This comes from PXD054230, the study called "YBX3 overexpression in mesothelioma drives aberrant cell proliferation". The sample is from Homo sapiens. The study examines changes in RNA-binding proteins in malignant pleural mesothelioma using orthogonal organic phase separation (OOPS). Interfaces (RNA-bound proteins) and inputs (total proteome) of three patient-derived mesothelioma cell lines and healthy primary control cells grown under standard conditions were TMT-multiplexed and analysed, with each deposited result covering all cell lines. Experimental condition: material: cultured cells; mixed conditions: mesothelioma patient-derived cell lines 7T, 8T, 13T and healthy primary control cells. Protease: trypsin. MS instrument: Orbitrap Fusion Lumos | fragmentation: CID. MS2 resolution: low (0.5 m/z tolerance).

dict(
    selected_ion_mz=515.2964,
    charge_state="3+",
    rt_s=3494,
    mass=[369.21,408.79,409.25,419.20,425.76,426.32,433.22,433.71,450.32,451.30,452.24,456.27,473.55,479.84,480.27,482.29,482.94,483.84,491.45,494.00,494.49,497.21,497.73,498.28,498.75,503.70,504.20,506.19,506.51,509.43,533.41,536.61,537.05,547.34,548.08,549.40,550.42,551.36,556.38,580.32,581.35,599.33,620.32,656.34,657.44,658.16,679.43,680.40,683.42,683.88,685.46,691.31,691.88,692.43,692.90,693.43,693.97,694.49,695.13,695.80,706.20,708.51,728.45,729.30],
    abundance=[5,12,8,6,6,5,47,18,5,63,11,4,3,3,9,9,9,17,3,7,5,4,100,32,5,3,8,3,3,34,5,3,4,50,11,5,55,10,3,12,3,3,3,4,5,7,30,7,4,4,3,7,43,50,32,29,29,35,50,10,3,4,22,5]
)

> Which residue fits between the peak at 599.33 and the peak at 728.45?
That is a gap of 129.12, so it matches glutamate (E) (residue mass 129.04).

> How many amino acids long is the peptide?
Number of residues: 7.

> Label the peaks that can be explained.
451.30 (y(1)+ +K[TMTpro]), 550.42 (y(2)+ +V), 679.43 (y(3)+ +E), 408.79 (y(4)++ +H), 599.33 (b(2)+ +[TMTpro]-FF), 728.45 (b(3)+ +E), 433.22 (b(4)++ +H), 497.73 (b(5)++ +E), 509.43 (parent-H2O+++), 551.36 (y(2)+ M+1), 680.40 (y(3)+ M+1), 729.30 (b(3)+ M+1)

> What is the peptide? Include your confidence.
[TMTpro]-FFEHEVK[TMTpro]
P(correct): 90%
Other possibilities: [TMTpro]-M[Oxidation]VQEREK[TMTpro] (prob. 5%)
The evidence is split between these peptides.

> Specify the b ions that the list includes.
b2, b3, b4 and b5.